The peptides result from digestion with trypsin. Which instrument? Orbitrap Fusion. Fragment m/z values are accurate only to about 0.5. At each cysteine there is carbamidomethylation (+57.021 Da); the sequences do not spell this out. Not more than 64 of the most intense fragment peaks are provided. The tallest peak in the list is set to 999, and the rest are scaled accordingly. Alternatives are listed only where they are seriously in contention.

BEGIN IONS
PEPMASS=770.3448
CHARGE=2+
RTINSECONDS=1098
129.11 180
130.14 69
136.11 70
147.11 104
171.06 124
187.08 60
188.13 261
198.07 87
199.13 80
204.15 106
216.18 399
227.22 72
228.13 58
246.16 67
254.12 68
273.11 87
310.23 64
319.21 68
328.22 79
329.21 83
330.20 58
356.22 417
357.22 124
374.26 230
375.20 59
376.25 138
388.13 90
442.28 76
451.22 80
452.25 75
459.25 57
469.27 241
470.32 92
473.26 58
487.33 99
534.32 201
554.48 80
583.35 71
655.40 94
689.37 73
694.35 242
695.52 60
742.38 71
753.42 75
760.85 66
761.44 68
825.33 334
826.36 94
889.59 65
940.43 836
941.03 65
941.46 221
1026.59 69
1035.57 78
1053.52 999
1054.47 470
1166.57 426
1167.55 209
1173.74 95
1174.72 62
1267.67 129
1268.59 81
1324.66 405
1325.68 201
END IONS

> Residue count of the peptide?
Length: 15 residues.

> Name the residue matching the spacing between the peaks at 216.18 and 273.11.
The difference is 56.93, which corresponds to glycine (G), residue mass 57.02.

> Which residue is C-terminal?
Residue: lysine (K).

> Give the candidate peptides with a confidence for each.
NTGTIIDMCGTGGDK
Reliability: confident, 99%

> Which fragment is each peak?
1053.52 y10 | 940.43 y9 | 1054.47 y10 13C | 1166.57 y11 | 356.22 b4-H2O | 1324.66 y13 | 216.18 b2 | 825.33 y8 | 188.13 a2 | 694.35 y7 | 469.27 b5-H2O | 374.26 b4 | 1167.55 y11 13C | 534.32 y6 | 1325.68 y13 13C | 129.11 y1-H2O | 376.25 y4 | 1267.67 y12 | 147.11 y1 | 487.33 b5 | 826.36 y8 13C | 273.11 b3 | 198.07 b2-H2O | 1268.59 y12 13C | 583.35 b6-NH3 | 761.44 precursor-H2O++ | 319.21 y3 | 695.52 y7 13C | 375.20 b4 13C

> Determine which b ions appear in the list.
b2, b3, b4 and b5.

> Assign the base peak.
mz=1053.52; ion=y10; description=the last 10 residues (IDMCGTGGDK), charge 1+

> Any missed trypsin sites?
No missed cleavages.